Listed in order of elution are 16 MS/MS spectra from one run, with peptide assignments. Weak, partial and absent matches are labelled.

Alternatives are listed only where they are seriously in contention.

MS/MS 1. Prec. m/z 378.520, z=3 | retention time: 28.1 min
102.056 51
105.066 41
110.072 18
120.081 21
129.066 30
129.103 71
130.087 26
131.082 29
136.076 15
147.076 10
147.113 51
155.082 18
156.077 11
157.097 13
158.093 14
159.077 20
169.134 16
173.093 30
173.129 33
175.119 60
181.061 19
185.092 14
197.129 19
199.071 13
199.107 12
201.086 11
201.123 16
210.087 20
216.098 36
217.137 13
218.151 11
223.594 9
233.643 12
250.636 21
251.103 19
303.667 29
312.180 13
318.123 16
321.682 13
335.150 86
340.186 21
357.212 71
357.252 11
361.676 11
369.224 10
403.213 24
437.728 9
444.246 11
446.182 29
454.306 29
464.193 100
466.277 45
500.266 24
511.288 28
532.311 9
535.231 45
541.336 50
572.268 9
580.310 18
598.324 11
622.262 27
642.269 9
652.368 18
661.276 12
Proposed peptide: KLDPGSAEC[+57.0215]R at M+1 (firm, 99%)
Mods: carbamidomethylation on C9 | Formula: C45H77N15O17S | Explained intensity: 39% | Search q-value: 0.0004 | Measured neutral mass: 1132.538 Da (M+1 peak) | Order taken from the database: K1-L2, P4-G5
Labelled peaks:
| m/z | ion |
|---|---|
| 175.119 | y1 |
| 335.150 | y2 |
| 464.193 | y3 |
| 535.231 | y4 |
| 622.262 | y5 |
| 446.182 | y8^2 |
| 357.212 | b3 |
| 511.288 | b5 |
| 598.324 | b6 |
| 158.093 | y1-NH3 |
| 318.123 | y2-NH3 |
| 223.594 | y3-H2O^2 |
| 661.276 | y6-H2O |
| 340.186 | b3-NH3 |
| 580.310 | b6-H2O |
| 216.098 | int GSA |
| 102.056 | immonium E |

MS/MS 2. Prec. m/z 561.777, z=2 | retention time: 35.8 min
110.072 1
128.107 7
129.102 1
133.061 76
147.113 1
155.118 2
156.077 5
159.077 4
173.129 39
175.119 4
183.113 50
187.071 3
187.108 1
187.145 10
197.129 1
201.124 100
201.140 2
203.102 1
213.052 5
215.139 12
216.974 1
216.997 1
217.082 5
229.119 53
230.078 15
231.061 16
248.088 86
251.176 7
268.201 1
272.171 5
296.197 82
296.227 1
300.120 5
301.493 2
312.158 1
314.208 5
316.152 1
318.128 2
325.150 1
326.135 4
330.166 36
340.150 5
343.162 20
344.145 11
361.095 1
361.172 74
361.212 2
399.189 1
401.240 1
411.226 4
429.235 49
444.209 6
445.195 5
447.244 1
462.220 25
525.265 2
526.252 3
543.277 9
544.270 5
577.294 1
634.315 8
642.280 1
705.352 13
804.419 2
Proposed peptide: TDTVAGSTVDR at M+1 (good, 85%)
Mods: none | Formula: C44H76N14O20 | Explained intensity: 5% | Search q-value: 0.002 | Measured neutral mass: 1121.539 Da (M+1 peak) | Order taken from the database: T1-D2, S7-D10
Labelled peaks:
| m/z | ion |
|---|---|
| 175.119 | y1 |
| 577.294 | y5 |
| 634.315 | y6 |
| 705.352 | y7 |
| 804.419 | y8 |
| 217.082 | b2 |
| 318.128 | b3 |
| 300.120 | b3-H2O |
| 399.189 | b4-H2O |

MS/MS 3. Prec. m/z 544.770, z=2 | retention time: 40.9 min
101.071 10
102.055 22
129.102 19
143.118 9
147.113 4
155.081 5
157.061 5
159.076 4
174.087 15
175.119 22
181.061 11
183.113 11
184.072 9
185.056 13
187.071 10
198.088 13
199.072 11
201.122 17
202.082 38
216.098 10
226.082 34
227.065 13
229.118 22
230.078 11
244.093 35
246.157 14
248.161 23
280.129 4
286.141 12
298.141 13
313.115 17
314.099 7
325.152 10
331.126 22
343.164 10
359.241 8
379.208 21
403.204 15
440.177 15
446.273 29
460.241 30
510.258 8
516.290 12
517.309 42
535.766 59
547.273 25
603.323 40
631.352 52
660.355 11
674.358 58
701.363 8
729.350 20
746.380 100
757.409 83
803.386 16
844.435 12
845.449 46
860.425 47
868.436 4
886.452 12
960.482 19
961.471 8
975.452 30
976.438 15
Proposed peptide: NSEPLSPDTK at M+1 (firm, 99%)
Mods: none | Formula: C45H74N12O19 | Explained intensity: 28% | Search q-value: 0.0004 | Measured neutral mass: 1087.525 Da (M+1 peak) | Order taken from the database: N1-S2, P7-D8
Labelled peaks:
| m/z | ion |
|---|---|
| 147.113 | y1 |
| 248.161 | y2 |
| 460.241 | y4 |
| 547.273 | y5 |
| 660.355 | y6 |
| 757.409 | y7 |
| 379.208 | y7^2 |
| 886.452 | y8 |
| 202.082 | b2 |
| 331.126 | b3 |
| 129.102 | y1-H2O |
| 868.436 | y8-H2O |
| 184.072 | b2-H2O |
| 185.056 | b2-NH3 |
| 313.115 | b3-H2O |
| 314.099 | b3-NH3 |
| 174.087 | a2 |
| 510.258 | int PLSPD |
| 102.055 | immonium E |
Likely interfering peptide: QDVDNASLAR (2+), giving y1 175.119, b2 244.093, y2 246.157, b3 343.164, y3 359.241, y4 446.273, y5 517.309, y6 631.352, y7 746.380, y8 845.449

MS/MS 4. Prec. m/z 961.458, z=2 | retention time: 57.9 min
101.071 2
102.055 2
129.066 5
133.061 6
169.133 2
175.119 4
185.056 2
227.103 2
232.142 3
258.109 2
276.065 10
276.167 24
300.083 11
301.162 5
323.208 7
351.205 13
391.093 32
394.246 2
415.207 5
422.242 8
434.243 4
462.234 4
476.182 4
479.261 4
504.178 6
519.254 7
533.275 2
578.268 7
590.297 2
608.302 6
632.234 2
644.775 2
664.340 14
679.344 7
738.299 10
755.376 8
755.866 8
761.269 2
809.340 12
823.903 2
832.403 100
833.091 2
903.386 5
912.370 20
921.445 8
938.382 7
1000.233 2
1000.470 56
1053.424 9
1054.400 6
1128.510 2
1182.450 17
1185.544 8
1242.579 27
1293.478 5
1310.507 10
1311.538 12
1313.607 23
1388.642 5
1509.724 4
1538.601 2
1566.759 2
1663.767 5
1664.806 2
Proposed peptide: GAEPGPVAGGQPAPSEGADTR at M+1 (firm, 99%)
Mods: none | Formula: C79H125N25O31 | Explained intensity: 55% | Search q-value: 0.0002 | Measured neutral mass: 1920.901 Da (M+1 peak) | Order taken from the database: G1-A2, P6-V7, P12-E16, A18-D19
Labelled peaks:
| m/z | ion |
|---|---|
| 175.119 | y1 |
| 276.167 | y2 |
| 462.234 | y4 |
| 519.254 | y5 |
| 1000.470 | y10 |
| 1128.510 | y11 |
| 1185.544 | y12 |
| 1242.579 | y13 |
| 1313.607 | y14 |
| 1509.724 | y16 |
| 755.376 | y16^2 |
| 1566.759 | y17 |
| 832.403 | y18^2 |
| 129.066 | b2 |
| 258.109 | b3 |
| 608.302 | b7 |
| 679.344 | b8 |
| 921.445 | b11 |
| 823.903 | y18-NH3^2 |
| 590.297 | b7-H2O |
| 101.071 | a2 |
| 227.103 | int EP |
| 351.205 | int PGPV |
| 422.242 | int PGPVA |
| 479.261 | int PGPVAG |
| 102.055 | immonium E |

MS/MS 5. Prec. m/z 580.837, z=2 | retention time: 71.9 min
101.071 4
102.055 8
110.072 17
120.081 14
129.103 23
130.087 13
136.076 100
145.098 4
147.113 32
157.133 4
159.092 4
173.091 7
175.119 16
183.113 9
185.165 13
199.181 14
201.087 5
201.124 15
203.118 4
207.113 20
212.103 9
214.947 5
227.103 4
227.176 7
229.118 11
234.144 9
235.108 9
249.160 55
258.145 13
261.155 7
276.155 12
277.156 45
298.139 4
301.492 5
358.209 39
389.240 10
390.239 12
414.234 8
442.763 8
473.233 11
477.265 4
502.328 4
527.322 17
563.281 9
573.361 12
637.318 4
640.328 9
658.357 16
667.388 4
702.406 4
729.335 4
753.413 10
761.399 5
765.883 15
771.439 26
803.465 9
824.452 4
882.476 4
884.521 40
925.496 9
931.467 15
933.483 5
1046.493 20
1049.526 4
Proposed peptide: YLILK[+57.0215]DPNK (fair, 75%)
Measured neutral mass: 1159.659 Da
Labelled peaks:
| m/z | ion |
|---|---|
| 147.113 | y1 |
| 261.155 | y2 |
| 358.209 | y3 |
| 473.233 | y4 |
| 658.357 | y5 |
| 771.439 | y6 |
| 884.521 | y7 |
| 442.763 | y7^2 |
| 277.156 | b2 |
| 390.239 | b3 |
| 803.465 | b6 |
| 129.103 | y1-H2O |
| 130.087 | y1-NH3 |
| 753.413 | y6-H2O |
| 249.160 | a2 |
| 199.181 | int LI-CO |
| 212.103 | int PN |
| 227.176 | int LI |
| 414.234 | int LK[+57.0215]D |
| 527.322 | int ILK[+57.0215]D |
| 136.076 | immonium Y |

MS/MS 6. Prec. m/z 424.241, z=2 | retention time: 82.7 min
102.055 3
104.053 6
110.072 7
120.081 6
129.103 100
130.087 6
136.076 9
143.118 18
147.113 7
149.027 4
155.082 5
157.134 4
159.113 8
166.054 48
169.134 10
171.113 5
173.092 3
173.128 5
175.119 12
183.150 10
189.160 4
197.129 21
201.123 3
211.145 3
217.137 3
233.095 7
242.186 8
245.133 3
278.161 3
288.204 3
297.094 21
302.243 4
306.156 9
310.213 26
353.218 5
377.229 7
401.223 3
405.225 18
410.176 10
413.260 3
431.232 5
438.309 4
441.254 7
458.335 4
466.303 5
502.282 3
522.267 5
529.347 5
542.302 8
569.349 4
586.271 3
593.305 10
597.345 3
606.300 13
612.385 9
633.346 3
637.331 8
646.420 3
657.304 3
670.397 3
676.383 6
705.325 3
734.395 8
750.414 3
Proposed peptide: IKPVLMM[+15.9949] (firm, 98%)
Mods: oxidation on M7 | Formula: C38H70N8O9S2 | Explained intensity: 31% | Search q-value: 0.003 | Measured neutral mass: 846.467 Da | Order taken from the database: P3-V4
Labelled peaks:
| m/z | ion |
|---|---|
| 166.054 | y1 |
| 297.094 | y2 |
| 410.176 | y3 |
| 606.300 | y5 |
| 734.395 | y6 |
| 242.186 | b2 |
| 438.309 | b4 |
| 102.055 | y1-CH4SO |
| 233.095 | y2-CH4SO |
| 542.302 | y5-CH4SO |
| 670.397 | y6-CH4SO |
| 211.145 | b4-NH3^2 |
| 310.213 | int PVL |
| 441.254 | int PVLM |
| 104.053 | immonium M |

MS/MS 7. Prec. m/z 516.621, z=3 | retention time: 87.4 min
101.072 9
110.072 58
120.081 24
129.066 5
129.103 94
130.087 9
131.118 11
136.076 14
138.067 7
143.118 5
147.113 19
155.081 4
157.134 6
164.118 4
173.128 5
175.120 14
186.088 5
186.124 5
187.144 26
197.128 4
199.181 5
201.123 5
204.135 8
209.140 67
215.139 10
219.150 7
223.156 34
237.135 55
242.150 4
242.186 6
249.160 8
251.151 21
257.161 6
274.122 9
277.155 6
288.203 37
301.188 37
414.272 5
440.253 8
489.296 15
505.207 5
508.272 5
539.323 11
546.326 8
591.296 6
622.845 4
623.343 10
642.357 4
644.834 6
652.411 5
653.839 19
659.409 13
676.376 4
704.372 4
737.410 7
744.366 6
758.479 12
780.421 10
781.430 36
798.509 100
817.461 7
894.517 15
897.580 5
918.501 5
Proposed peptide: unidentified
Measured neutral mass: 1546.841 Da

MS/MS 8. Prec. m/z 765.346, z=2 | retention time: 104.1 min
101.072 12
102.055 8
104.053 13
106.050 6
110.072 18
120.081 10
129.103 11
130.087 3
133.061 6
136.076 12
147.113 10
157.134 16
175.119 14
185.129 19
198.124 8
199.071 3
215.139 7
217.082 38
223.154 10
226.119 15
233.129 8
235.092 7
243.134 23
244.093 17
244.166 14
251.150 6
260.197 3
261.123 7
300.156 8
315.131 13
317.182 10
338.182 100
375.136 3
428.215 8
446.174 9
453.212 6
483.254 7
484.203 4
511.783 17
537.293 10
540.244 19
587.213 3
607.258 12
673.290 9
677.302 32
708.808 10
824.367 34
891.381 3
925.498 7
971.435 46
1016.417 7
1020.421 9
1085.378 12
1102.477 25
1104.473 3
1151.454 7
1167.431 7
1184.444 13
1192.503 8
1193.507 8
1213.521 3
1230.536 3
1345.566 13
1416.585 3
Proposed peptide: IADQMFFHSDYR (firm, 99%)
Mods: none | Formula: C69H96N18O20S | Explained intensity: 62% | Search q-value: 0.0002 | Measured neutral mass: 1528.677 Da | Order taken from the database: none
Labelled peaks:
| m/z | ion |
|---|---|
| 175.119 | y1 |
| 338.182 | y2 |
| 453.212 | y3 |
| 540.244 | y4 |
| 677.302 | y5 |
| 824.367 | y6 |
| 971.435 | y7 |
| 1102.477 | y8 |
| 1230.536 | y9 |
| 1345.566 | y10 |
| 673.290 | y10^2 |
| 1416.585 | y11 |
| 708.808 | y11^2 |
| 185.129 | b2 |
| 300.156 | b3 |
| 428.215 | b4 |
| 1192.503 | b10 |
| 1213.521 | y9-NH3 |
| 607.258 | y9-NH3^2 |
| 157.134 | a2 |
| 244.093 | int DQ |
| 315.131 | int ADQ |
| 375.136 | int DQM |
| 446.174 | int ADQM |
| 101.072 | immonium Q |
| 104.053 | immonium M |
| 110.072 | immonium H |
| 120.081 | immonium F |
| 136.076 | immonium Y |
| 1193.507 | b10 M+1 |

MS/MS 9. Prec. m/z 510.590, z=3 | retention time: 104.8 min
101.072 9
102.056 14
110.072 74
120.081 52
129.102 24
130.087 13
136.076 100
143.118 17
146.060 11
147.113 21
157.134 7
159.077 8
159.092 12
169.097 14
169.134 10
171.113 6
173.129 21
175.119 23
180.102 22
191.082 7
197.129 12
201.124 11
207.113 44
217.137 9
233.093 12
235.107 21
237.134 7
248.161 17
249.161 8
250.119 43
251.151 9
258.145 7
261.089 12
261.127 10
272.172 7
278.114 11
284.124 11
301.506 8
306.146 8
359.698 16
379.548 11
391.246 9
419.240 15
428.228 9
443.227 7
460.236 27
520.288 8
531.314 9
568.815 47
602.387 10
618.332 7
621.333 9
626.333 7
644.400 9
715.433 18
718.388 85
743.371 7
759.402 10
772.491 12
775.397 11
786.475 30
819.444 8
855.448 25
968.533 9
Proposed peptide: NYDPALHPFEVAR at M+1 (firm, 99%)
Mods: none | Formula: C70H101N19O20 | Explained intensity: 55% | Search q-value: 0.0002 | Measured neutral mass: 1528.748 Da (M+1 peak) | Order taken from the database: N1-Y2, F9-A12
Labelled peaks:
| m/z | ion |
|---|---|
| 175.119 | y1 |
| 621.333 | y5 |
| 718.388 | y6 |
| 359.698 | y6^2 |
| 855.448 | y7 |
| 428.228 | y7^2 |
| 968.533 | y8 |
| 520.288 | y9^2 |
| 568.815 | y10^2 |
| 379.548 | y10^3 |
| 626.333 | y11^2 |
| 278.114 | b2 |
| 261.089 | b2-NH3 |
| 250.119 | a2 |
| 143.118 | int VA-CO |
| 169.097 | int PA |
| 171.113 | int VA |
| 251.151 | int LH |
| 284.124 | int DPA |
| 419.240 | int PALH |
| 102.056 | immonium E |
| 110.072 | immonium H |
| 120.081 | immonium F |
| 136.076 | immonium Y |

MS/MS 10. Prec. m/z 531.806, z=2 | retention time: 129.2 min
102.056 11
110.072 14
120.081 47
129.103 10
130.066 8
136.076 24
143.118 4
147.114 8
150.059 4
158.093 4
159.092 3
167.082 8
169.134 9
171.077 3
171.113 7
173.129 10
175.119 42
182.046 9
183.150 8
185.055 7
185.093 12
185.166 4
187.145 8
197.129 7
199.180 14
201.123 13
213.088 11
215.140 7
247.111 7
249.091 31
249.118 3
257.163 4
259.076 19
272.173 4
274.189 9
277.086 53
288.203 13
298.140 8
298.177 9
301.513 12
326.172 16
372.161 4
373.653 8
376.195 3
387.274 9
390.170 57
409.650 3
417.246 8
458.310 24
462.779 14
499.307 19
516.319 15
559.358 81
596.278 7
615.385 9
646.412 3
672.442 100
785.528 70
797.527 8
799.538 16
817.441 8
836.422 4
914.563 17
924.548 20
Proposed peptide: M[+15.9949]ELLTALVR at M+1 (good, 95%)
Mods: oxidation on M1 | Formula: C46H84N12O14S | Explained intensity: 60% | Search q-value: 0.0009 | Measured neutral mass: 1061.597 Da (M+1 peak) | Order taken from the database: none
Labelled peaks:
| m/z | ion |
|---|---|
| 175.119 | y1 |
| 274.189 | y2 |
| 387.274 | y3 |
| 458.310 | y4 |
| 559.358 | y5 |
| 672.442 | y6 |
| 785.528 | y7 |
| 914.563 | y8 |
| 277.086 | b2 |
| 390.170 | b3 |
| 158.093 | y1-NH3 |
| 257.163 | y2-NH3 |
| 213.088 | b2-CH4SO |
| 259.076 | b2-H2O |
| 326.172 | b3-CH4SO |
| 372.161 | b3-H2O |
| 249.091 | a2 |
| 499.307 | parent-CH4SO^2 |
| 187.145 | int LT-CO |
| 197.129 | int LT-H2O |
| 215.140 | int LT |
| 102.056 | immonium E |

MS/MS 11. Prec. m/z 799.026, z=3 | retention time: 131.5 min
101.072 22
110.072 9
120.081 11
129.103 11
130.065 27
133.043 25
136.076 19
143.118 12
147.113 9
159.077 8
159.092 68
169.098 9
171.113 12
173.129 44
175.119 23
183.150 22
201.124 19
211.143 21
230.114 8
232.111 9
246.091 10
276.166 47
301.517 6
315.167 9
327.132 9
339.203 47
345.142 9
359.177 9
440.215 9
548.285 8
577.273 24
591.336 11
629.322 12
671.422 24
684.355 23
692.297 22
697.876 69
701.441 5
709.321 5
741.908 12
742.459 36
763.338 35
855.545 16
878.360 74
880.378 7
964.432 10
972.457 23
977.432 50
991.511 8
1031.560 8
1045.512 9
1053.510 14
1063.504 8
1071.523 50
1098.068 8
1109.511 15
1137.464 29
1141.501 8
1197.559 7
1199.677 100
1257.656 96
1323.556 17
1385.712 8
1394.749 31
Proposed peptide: LGTYNGHTGAVWC[+57.0215]VDADWDTR at M+1 (firm, 99%)
Mods: carbamidomethylation on C13 | Formula: C104H148N30O34S | Explained intensity: 39% | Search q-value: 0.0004 | Measured neutral mass: 2394.056 Da (M+1 peak) | Order taken from the database: L1-G2, T3-A10, W18-D19
Labelled peaks:
| m/z | ion |
|---|---|
| 175.119 | y1 |
| 276.166 | y2 |
| 577.273 | y4 |
| 692.297 | y5 |
| 763.338 | y6 |
| 878.360 | y7 |
| 977.432 | y8 |
| 1137.464 | y9 |
| 171.113 | b2 |
| 972.457 | b10 |
| 1071.523 | b11 |
| 709.321 | b13^2 |
| 1053.510 | b11-H2O |
| 143.118 | a2 |
| 230.114 | int TGA |
| 110.072 | immonium H |
| 133.043 | immonium C(cam) |
| 136.076 | immonium Y |
| 159.092 | immonium W |

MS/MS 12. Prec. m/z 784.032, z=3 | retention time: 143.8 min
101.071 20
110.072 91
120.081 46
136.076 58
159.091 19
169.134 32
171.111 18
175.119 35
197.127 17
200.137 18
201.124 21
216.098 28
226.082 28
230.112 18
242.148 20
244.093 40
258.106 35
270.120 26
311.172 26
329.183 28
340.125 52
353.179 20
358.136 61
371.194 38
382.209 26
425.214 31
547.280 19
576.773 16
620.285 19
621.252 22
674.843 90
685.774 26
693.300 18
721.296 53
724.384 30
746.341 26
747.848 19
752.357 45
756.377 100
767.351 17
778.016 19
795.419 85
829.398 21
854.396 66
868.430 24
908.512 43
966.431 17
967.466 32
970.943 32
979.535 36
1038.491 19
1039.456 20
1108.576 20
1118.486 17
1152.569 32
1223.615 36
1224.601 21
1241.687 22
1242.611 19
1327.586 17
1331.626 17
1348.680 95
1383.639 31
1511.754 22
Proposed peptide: IGTHDGTFHC[+57.0215]DEALAC[+57.0215]YLLR at M+1 (firm, 99%)
Mods: carbamidomethylation on C10 and carbamidomethylation on C16 | Formula: C101H153N29O32S2 | Explained intensity: 36% | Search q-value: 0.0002 | Measured neutral mass: 2349.074 Da (M+1 peak) | Order taken from the database: D5-F8, C16-L19
Labelled peaks:
| m/z | ion |
|---|---|
| 175.119 | y1 |
| 724.384 | y5 |
| 795.419 | y6 |
| 908.512 | y7 |
| 979.535 | y8 |
| 1108.576 | y9 |
| 1223.615 | y10 |
| 1383.639 | y11 |
| 970.943 | y16^2 |
| 1039.456 | y17^2 |
| 1118.486 | y19^2 |
| 171.111 | b2 |
| 829.398 | b8 |
| 966.431 | b9 |
| 621.252 | b11^2 |
| 685.774 | b12^2 |
| 721.296 | b13^2 |
| 778.016 | parent-NH3^3 |
| 110.072 | immonium H |
| 120.081 | immonium F |
| 136.076 | immonium Y |

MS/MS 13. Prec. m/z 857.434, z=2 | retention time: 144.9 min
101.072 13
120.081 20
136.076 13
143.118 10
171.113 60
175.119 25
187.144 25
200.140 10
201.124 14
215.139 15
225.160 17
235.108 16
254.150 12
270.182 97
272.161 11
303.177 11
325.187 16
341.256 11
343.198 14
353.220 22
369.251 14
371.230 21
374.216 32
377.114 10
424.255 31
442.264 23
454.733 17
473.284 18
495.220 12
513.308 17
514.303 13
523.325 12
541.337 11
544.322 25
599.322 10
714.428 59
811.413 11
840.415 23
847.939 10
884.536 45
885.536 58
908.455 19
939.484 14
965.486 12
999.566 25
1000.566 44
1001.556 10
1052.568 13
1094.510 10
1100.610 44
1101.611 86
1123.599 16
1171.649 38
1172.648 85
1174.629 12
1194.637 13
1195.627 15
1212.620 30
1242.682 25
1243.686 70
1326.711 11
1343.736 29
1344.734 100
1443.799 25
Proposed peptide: DFQQAALVSFATTGEK at M+1 (fair, 65%)
Measured neutral mass: 1712.853 Da (M+1 peak)
Labelled peaks:
| m/z | ion |
|---|---|
| 840.415 | y8 |
| 939.484 | y9 |
| 1052.568 | y10 |
| 1123.599 | y11 |
| 1194.637 | y12 |
| 235.108 | a2 |
| 101.072 | immonium Q |
| 120.081 | immonium F |

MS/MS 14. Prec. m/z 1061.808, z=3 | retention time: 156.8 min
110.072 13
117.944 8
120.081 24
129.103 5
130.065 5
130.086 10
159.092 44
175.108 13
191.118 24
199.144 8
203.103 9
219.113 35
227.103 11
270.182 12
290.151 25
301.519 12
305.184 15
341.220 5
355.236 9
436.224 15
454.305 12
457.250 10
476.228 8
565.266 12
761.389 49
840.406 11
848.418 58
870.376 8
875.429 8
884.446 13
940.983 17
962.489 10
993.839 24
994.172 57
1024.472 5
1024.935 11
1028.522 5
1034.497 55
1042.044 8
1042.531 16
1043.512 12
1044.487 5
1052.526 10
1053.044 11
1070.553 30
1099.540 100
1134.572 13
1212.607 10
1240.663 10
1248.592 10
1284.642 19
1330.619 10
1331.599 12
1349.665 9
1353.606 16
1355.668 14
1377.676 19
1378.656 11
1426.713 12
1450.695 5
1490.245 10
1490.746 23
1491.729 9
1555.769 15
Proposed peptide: AFAWGM[+15.9949]GTNHQLGTGEEEDVWSPVEMTGK at M+3 (tentative, 55%) or AFAWGM[+15.9949]GTN[+0.9840]HQLGTGEEEDVWSPVEMTGK at M+2 (speculative, 30%) or AFAWGM[+15.9949]GTNHQ[+0.9840]LGTGEEEDVWSPVEMTGK at M+2 (speculative, 5%)
The 1 Da shift has two readings: isotope or deamidation.
Measured neutral mass: 3182.402 Da (M+3 peak)
Labelled peaks for the first candidate:
| m/z | ion |
|---|---|
| 305.184 | y3 |
| 436.224 | y4 |
| 565.266 | y5 |
| 761.389 | y7 |
| 848.418 | y8 |
| 1034.497 | y9 |
| 1248.592 | y11 |
| 219.113 | b2 |
| 290.151 | b3 |
| 476.228 | b4 |
| 1330.619 | b12 |
| 129.103 | y1-H2O |
| 130.086 | y1-NH3 |
| 191.118 | a2 |
| 110.072 | immonium H |
| 120.081 | immonium F |
| 159.092 | immonium W |

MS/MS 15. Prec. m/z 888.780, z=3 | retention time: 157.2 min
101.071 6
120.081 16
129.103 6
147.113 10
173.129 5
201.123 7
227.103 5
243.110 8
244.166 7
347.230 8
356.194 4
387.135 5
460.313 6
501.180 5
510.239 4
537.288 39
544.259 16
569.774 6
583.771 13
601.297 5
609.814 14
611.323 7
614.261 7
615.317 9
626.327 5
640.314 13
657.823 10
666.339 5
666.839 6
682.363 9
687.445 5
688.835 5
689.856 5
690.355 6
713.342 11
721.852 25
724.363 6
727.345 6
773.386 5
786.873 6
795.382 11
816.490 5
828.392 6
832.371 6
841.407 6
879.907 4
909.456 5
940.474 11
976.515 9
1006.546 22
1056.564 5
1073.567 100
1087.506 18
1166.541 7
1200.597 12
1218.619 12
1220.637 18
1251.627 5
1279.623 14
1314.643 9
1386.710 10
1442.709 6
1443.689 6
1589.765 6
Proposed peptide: LSEERPEVM[+15.9949]LNQFPC[+57.0215]ENLLTVK at M+2 (firm, 99%)
Mods: oxidation on M9 and carbamidomethylation on C15 | Formula: C115H188N30O38S2 | Explained intensity: 68% | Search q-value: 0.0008 | Measured neutral mass: 2663.318 Da (M+2 peak) | Order taken from the database: L1-S2, E3-R5, P6-E7, N17-L18, T20-V21
Labelled peaks:
| m/z | ion |
|---|---|
| 147.113 | y1 |
| 347.230 | y3 |
| 460.313 | y4 |
| 687.445 | y6 |
| 816.490 | y7 |
| 976.515 | y8 |
| 1073.567 | y9 |
| 537.288 | y9^2 |
| 1220.637 | y10 |
| 201.123 | b2 |
| 615.317 | b5 |
| 841.407 | b7 |
| 940.474 | b8 |
| 1087.506 | b9 |
| 544.259 | b9^2 |
| 1200.597 | b10 |
| 1314.643 | b11 |
| 657.823 | b11^2 |
| 1442.709 | b12 |
| 721.852 | b12^2 |
| 1589.765 | b13 |
| 795.382 | b13^2 |
| 129.103 | y1-H2O |
| 666.339 | y11-NH3^2 |
| 713.342 | b12-NH3^2 |
| 786.873 | b13-NH3^2 |
| 173.129 | a2 |
| 227.103 | int PE |
| 243.110 | int NQ |
| 356.194 | int LNQ |
| 387.135 | int PC[+57.0215]E |
| 501.180 | int PC[+57.0215]EN |
| 614.261 | int PC[+57.0215]ENL |
| 727.345 | int PC[+57.0215]ENLL |
| 101.071 | immonium Q |
| 120.081 | immonium F |
| 666.839 | y11-NH3^2 M+1 |

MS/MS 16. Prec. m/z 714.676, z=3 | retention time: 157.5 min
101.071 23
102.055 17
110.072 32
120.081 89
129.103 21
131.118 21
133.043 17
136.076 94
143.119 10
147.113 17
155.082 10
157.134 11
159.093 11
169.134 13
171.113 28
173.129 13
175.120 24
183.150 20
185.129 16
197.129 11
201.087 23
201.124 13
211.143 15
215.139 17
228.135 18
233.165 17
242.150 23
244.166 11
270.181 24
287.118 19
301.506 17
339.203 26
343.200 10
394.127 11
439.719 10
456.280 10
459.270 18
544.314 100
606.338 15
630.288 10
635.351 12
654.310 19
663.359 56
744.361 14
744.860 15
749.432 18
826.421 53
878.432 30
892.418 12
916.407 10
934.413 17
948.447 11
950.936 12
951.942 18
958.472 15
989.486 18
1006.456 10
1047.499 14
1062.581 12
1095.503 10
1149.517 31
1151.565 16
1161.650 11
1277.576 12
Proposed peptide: EAAEGPVPLQC[+57.0215]YYGFGNLR at M+1 (firm, 99%)
Mods: carbamidomethylation on C11 | Formula: C96H141N25O29S | Explained intensity: 42% | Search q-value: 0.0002 | Measured neutral mass: 2141.006 Da (M+1 peak) | Order taken from the database: E1-A2, A3-V7, P8-L9, G16-L18
Labelled peaks:
| m/z | ion |
|---|---|
| 175.120 | y1 |
| 459.270 | y4 |
| 606.338 | y5 |
| 663.359 | y6 |
| 826.421 | y7 |
| 989.486 | y8 |
| 1149.517 | y9 |
| 1277.576 | y10 |
| 744.361 | y12^2 |
| 201.087 | b2 |
| 654.310 | b7 |
| 102.055 | a1 |
| 339.203 | int PLQ |
| 101.071 | immonium Q |
| 120.081 | immonium F |
| 133.043 | immonium C(cam) |
| 136.076 | immonium Y |
| 744.860 | y12^2 M+1 |

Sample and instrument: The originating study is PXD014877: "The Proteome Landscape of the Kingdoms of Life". The sample: organism: Gallus gallus; fraction: high-pH fraction 7. Protease used: trypsin. Fragmentation was carried out by HCD, with Q Exactive as the instrument.